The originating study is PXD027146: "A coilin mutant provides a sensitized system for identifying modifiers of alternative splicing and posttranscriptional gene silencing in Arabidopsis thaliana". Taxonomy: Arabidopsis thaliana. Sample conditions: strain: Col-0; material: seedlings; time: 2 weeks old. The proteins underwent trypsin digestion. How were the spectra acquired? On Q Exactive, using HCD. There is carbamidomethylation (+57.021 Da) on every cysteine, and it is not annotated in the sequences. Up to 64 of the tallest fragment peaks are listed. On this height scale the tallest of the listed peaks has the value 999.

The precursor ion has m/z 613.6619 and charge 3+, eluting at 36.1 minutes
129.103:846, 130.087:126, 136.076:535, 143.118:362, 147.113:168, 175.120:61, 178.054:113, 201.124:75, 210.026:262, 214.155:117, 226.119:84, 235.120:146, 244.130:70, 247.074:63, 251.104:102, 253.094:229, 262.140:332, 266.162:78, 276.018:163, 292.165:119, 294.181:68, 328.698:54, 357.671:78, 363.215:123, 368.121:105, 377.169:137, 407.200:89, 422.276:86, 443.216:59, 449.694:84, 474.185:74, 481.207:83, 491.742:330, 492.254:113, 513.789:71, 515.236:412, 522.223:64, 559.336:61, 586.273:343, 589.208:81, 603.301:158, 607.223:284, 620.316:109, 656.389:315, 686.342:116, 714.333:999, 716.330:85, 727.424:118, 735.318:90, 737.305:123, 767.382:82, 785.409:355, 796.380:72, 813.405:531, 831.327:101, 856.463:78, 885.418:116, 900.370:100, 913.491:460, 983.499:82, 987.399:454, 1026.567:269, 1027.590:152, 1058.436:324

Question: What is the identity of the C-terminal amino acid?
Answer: K (lysine).

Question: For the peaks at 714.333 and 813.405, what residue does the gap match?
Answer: They sit 99.072 apart, and that matches valine (V) (residue mass 99.068).

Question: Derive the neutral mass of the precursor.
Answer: 1837.964 Da, found by subtracting 1.00728 from the m/z and multiplying the difference by 3.

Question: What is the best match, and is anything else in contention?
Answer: RGWDAQVLGEAPHKFK [very strong]

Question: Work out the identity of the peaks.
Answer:
714.333 b6
129.103 y1-H2O
813.405 b7
913.491 y8
515.236 b4
785.409 a7
586.273 b5
656.389 y5
1026.567 y9
147.113 y1
130.087 y1-NH3
363.215 internal-PHK
727.424 y6
492.254 b9^2
407.200 b7^2
422.276 y3
983.499 b9
856.463 y7
357.671 b6^2
796.380 b7-NH3
513.789 y9^2
294.181 y2
559.336 y4
328.698 y5^2

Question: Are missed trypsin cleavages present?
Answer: Yes; the enzyme missed 2, after R1 and K14.

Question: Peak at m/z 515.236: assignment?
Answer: That's b4 at m/z 515.236, in other words the first 4 residues (RGWD), charge 1+.

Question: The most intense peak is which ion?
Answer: The m/z 714.333 peak is b6, meaning the first 6 residues (RGWDAQ), charge 1+.

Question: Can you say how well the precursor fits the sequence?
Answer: Error +2.8 ppm vs. calculated m/z 613.6602.